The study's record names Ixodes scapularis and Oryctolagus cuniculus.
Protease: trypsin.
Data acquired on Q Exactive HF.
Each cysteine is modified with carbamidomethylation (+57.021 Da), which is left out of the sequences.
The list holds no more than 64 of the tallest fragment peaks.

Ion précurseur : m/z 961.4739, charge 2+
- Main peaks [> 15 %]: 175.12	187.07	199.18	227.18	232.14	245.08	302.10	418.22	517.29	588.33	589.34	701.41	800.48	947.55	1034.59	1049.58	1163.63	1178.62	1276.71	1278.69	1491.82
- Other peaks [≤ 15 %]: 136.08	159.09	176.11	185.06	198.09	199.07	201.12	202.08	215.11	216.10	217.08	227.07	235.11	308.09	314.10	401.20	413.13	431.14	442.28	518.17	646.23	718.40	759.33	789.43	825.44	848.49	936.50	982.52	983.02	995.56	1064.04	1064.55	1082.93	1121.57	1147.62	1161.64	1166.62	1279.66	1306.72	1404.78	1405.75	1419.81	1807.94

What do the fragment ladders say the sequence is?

Precursor at m/z 961.4739 and 2+, hence neutral mass 1920.933 Da.

Take water plus a proton (19.018) as the start and read the y series from the C-terminus:
y1 175.12: +156.10 = R
y2 232.14: +57.02 = G
y3 418.22: +186.08 = W
y4 517.29: +99.07 = V
y5 588.33: +71.04 = A
y6 701.41: +113.08 = L/I
y7 800.48: +99.07 = V
y8 947.55: +147.07 = F
y9 1034.59: +87.04 = S
y10 1163.63: +129.04 = E
y11 1276.71: +113.08 = L/I
y12 1404.78: +128.07 = Q
Remaining mass between the last y ion and MH+: 517.16 = a gap of unknown composition

b series, read from the N-terminus, beginning at a proton (1.007):
b ion 187.07: +186.06 = possibly W, or A + D, or E + G
b ion 302.10: +115.03 = D
b ion 431.14: +129.04 = E
b ion 518.17: +87.03 = S
b ion 646.23: +128.06 = Q
b ion 759.33: +113.10 = L/I

These steps get as far as [186.06 Da]DESQLESFVLAVWGR, leaving the gaps open. Read L as L or I.

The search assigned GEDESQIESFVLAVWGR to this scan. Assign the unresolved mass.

186.06 Da is GE, whose residues add up to 186.064.
The whole peptide comes to 1920.922 Da, against 1920.933 measured.

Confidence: very strong
Ions assigned:
* 175.12 = y1
* 232.14 = y2
* 418.22 = y3
* 517.29 = y4
* 588.33 = y5
* 701.41 = y6
* 800.48 = y7
* 947.55 = y8
* 1034.59 = y9
* 1163.63 = y10
* 1276.71 = y11
* 1404.78 = y12
* 187.07 = b2
* 302.10 = b3
* 431.14 = b4
* 518.17 = b5
* 646.23 = b6
* 759.33 = b7
* 215.11 = y2-NH3
* 401.20 = y3-NH3
* 413.13 = b4-H2O
* 198.09 = int. SQ-H2O
* 199.07 = int. ES-H2O
* 216.10 = int. SQ
* 217.08 = int. ES
* 227.07 = int. ED-H2O
* 235.11 = int. SF
* 245.08 = int. ED
* 159.09 = Imm-W